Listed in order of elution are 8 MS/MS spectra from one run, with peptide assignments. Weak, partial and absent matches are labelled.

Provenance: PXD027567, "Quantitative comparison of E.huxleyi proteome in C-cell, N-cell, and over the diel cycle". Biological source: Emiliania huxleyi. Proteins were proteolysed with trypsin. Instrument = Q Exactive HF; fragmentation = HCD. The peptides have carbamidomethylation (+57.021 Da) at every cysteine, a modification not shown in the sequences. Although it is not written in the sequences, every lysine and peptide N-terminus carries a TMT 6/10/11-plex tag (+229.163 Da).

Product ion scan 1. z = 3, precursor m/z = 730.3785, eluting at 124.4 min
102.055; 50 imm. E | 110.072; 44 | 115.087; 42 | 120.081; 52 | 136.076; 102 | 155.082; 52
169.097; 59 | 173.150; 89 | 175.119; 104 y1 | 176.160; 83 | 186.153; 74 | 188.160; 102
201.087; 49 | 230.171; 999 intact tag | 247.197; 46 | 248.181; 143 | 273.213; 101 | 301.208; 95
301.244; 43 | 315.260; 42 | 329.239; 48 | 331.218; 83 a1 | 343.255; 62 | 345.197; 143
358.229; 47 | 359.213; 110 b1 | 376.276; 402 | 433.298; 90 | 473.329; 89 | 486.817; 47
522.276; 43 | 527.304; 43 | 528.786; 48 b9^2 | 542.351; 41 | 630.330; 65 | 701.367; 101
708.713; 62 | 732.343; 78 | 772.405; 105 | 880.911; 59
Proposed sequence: EREGAAAAAAAAESALQSER selected as M+1 [70%] / AAGLATCAGMPLDEAAQRR selected as M+1 [5%] / anything else [25%]
Another sequence also explains some of the peaks.

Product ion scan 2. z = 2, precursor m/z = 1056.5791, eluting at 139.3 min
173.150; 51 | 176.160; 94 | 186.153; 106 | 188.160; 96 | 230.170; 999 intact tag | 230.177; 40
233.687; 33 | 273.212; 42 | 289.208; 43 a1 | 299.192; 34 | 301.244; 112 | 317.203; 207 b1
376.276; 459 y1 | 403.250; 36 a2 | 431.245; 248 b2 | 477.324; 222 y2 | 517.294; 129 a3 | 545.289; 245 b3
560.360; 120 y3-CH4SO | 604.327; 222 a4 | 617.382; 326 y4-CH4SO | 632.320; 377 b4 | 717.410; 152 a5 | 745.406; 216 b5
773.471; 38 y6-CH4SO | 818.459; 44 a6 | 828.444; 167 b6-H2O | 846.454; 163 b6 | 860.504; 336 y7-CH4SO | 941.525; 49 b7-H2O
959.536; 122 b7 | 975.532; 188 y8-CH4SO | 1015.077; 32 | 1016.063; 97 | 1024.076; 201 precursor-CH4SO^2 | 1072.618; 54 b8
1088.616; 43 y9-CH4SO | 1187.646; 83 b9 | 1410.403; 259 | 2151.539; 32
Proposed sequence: SNNSLTIIDSGVGM[+15.9949]TK selected as M+1 [99%]

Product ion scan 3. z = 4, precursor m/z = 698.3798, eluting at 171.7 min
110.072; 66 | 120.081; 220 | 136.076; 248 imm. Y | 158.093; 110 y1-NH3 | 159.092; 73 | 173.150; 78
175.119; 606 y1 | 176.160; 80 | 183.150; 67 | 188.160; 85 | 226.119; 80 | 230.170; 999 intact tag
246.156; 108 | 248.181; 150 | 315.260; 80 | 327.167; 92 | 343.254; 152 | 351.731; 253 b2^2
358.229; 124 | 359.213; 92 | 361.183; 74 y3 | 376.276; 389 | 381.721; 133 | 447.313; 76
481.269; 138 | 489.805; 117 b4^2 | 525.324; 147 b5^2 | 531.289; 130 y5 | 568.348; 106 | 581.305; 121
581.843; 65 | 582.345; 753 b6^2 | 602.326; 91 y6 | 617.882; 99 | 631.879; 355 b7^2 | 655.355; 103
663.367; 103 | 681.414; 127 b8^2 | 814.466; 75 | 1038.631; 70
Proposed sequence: KDLYANVVLSGGTTM[+15.9949]YAGIADR selected as M+1 [90%]

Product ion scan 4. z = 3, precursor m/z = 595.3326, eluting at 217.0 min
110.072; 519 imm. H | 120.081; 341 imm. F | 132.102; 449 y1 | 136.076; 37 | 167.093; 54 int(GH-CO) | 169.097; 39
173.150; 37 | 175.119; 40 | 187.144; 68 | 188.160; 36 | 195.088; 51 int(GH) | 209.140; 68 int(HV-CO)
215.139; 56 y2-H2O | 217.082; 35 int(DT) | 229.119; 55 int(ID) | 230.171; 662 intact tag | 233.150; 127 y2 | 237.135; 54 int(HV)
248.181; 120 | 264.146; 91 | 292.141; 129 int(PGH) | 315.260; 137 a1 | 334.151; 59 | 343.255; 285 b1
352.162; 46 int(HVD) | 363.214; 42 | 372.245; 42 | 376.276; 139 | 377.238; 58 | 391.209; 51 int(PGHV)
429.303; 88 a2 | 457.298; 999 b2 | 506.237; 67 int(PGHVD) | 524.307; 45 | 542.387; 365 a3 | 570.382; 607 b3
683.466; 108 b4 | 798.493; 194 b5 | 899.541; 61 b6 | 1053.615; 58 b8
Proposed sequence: INIIDTPGHVDFTL [70%] / INIIDTPGHVDFTI [25%]
I/L variants: identical fragment masses.

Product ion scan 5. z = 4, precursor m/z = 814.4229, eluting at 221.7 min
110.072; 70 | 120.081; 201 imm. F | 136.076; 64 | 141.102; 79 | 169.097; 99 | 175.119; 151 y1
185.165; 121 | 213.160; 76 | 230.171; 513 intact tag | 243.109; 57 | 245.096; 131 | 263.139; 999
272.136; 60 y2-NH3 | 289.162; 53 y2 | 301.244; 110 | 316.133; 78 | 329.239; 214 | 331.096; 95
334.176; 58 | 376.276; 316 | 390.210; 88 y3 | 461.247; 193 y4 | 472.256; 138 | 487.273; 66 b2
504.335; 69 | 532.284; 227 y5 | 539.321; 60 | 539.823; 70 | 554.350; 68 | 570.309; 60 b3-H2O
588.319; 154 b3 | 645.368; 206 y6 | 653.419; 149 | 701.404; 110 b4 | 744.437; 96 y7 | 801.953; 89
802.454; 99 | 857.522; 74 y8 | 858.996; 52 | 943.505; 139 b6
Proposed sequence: EQTLNQILTEM[+15.9949]DGFDGNSGVIVLAATNR selected as M+3 [65%] / EQTLNQILTEM[+15.9949]DGFDGNSGVLVLAATNR selected as M+3 [25%]
I/L variants: identical fragment masses.

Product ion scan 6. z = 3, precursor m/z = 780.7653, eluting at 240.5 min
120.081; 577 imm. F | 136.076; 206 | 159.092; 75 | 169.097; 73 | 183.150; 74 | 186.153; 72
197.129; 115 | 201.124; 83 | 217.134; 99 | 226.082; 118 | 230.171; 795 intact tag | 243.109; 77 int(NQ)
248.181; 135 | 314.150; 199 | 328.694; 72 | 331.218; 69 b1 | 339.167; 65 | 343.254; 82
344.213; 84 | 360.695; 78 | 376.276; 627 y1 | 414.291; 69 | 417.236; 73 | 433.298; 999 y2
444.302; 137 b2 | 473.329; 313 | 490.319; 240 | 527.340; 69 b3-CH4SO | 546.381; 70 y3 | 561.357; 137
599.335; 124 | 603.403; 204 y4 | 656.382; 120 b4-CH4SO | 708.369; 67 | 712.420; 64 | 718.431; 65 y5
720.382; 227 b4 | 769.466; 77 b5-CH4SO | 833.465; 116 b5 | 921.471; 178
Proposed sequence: TLM[+15.9949]ELLNQLDGFDGLGK selected as M+2 [98%]

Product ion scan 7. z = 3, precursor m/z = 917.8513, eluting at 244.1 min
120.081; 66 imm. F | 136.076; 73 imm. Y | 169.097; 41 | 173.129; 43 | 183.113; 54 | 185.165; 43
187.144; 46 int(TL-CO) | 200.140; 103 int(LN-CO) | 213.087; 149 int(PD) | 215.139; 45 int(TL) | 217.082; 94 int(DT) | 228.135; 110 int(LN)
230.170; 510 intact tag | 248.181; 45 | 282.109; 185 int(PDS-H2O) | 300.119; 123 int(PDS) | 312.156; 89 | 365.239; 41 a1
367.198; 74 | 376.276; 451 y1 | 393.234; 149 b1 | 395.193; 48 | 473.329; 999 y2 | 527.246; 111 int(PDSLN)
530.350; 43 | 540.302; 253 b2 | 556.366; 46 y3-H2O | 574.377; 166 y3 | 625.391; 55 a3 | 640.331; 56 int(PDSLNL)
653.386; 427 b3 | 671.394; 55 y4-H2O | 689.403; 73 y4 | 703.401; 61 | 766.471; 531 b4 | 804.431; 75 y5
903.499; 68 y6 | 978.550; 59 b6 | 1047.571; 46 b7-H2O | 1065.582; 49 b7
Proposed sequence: YFILPDSLNLDTLLVDDTPK selected as M+1 [99%]

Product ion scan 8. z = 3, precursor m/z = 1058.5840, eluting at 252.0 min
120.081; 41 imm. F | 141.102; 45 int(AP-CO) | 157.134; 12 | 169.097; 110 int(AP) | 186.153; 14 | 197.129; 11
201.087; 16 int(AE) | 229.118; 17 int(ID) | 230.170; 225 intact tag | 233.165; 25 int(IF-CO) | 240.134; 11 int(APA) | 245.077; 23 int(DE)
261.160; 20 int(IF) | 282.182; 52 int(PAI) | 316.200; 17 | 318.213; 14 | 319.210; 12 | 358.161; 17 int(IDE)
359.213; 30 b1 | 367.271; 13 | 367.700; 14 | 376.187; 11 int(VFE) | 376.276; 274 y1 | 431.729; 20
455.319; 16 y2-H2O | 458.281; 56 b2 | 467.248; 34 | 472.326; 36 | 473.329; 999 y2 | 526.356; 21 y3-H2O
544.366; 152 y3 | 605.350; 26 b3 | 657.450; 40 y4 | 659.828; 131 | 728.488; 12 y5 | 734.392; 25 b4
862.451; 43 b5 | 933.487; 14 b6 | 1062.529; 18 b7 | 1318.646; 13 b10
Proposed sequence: EVFEQAEANAPAIIFIDELDALAPK selected as M+1 [99%]